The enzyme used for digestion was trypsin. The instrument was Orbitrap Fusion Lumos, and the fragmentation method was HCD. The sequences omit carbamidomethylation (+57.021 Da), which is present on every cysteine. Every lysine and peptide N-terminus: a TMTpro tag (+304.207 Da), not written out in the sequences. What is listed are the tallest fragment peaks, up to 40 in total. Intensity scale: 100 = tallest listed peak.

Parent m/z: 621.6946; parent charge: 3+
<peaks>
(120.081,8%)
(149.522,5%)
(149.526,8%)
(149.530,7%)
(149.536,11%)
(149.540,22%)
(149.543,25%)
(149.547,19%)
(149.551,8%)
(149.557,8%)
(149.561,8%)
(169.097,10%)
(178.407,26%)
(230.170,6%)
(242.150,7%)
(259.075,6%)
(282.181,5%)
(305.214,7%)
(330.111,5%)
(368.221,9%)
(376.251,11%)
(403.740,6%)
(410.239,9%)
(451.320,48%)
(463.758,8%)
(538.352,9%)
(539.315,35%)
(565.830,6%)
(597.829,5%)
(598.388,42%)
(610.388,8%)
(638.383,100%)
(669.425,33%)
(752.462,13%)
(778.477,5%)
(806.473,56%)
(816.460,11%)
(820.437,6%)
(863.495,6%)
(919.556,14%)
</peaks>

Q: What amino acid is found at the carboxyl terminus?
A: Lysine, written K.

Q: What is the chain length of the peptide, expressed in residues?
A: 11 residues.

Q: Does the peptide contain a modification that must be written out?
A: Yes, report oxidation on M8.

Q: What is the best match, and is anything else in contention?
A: AYVPALQM(ox)AFK (confident, 99%)

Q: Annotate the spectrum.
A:
mz,ion
638.38,b3
806.47,b5
451.32,y1
598.39,y2
539.32,b2
669.43,y3
919.56,b6
752.46,y4-CH4SO
376.25,b1
816.46,y4
169.10,int PA
410.24,int PALQ
610.39,a3
120.08,immonium F
305.21,cleaved tag
242.15,int LQ
778.48,a5
282.18,int PAL

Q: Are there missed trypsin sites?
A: No missed sites.

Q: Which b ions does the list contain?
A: b1, b2, b3, b5 and b6.

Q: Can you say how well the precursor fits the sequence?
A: Compared with the calculated m/z (621.6947), the error amounts to -0.1 ppm.